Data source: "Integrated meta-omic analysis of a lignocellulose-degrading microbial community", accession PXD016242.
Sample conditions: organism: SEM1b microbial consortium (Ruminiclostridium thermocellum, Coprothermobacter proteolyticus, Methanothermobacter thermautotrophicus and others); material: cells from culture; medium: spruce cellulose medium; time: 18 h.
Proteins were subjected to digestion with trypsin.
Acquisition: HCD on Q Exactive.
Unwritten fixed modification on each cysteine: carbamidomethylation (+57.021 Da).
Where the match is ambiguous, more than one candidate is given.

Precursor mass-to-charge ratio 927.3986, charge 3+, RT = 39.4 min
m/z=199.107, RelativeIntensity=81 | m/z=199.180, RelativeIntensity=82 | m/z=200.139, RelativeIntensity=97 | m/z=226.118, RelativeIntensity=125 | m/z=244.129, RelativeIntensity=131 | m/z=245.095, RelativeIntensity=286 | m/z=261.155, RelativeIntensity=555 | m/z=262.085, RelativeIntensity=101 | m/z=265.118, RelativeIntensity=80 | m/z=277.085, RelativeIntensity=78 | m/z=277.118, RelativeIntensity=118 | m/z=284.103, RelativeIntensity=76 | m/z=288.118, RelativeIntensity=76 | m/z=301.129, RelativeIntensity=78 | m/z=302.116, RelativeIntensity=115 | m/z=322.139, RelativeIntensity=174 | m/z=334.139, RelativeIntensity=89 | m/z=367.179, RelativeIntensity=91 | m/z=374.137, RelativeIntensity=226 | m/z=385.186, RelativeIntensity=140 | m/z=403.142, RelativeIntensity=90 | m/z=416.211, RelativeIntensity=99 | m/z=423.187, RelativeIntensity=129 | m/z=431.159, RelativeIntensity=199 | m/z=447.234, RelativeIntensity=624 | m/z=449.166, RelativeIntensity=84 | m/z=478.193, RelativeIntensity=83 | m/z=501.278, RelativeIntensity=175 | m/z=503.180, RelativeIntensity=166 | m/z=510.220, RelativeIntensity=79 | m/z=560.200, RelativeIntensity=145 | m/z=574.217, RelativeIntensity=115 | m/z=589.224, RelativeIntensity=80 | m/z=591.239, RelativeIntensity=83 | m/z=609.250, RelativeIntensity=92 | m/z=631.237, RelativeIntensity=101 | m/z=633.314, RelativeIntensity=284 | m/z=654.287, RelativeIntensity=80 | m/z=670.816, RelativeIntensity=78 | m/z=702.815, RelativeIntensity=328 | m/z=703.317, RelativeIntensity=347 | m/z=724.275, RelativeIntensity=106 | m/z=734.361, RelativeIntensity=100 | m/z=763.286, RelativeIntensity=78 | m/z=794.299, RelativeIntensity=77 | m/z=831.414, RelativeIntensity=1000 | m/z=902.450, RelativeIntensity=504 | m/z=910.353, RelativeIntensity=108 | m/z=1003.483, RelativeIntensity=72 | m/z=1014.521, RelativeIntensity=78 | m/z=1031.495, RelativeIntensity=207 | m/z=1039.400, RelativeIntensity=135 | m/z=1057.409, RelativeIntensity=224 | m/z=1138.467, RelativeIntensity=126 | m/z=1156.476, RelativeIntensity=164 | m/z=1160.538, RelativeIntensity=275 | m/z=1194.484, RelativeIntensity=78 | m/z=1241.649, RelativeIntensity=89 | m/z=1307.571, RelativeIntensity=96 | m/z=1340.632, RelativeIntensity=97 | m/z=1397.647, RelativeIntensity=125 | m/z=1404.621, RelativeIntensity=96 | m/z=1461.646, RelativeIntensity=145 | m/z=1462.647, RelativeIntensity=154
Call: TGYTGEDGFEVYGPM[Oxidation]EEAPTWWNK 99%
Mods: oxidation on M15
Elemental formula: C126H170N28O42S
Precursor error: -0.3 ppm
Matched intensity: 84%
Bonds covered: 17 of 23
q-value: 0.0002
Species: Coprothermobacter proteolyticus
Measured neutral mass: 2779.174 Da
Annotation: 199.107 [int. PT]; 244.129 [y2-NH3]; 245.095 [int. PM[Oxidation]]; 261.155 [y2]; 265.118 [int. YT]; 277.085 [int. M[Oxidation]E]; 277.118 [int. FE]; 288.118 [int. TGE]; 301.129 [int. WN]; 302.116 [int. GPM[Oxidation]]; 322.139 [b3]; 334.139 [int. GFE]; 374.137 [int. PM[Oxidation]E]; 385.186 [int. PTW]; 403.142 [int. TGED]; 416.211 [y6++]; 423.187 [b4]; 431.159 [int. GPM[Oxidation]E]; 447.234 [y3]; 449.166 [int. EDGF]; 503.180 [int. PM[Oxidation]EE]; 574.217 [int. PM[Oxidation]EEA]; 591.239 [b6-H2O]; 609.250 [b6]; 633.314 [y4]; 654.287 [y10++]; 670.816 [y11-CH4SO++]; 702.815 [y11++]; 703.317 [y11++ iso1]; 724.275 [b7]; 734.361 [y5]; 763.286 [b8-H2O]; 831.414 [y6]; 902.450 [y7]; 910.353 [b9-H2O]; 1031.495 [y8]; 1039.400 [b10-H2O]; 1057.409 [b10]; 1138.467 [b11-H2O]; 1156.476 [b11]; 1160.538 [y9]; 1307.571 [y10]; 1340.632 [y11-CH4SO]; 1397.647 [y12-CH4SO]; 1404.621 [y11]; 1461.646 [y12]; 1462.647 [y12 iso1]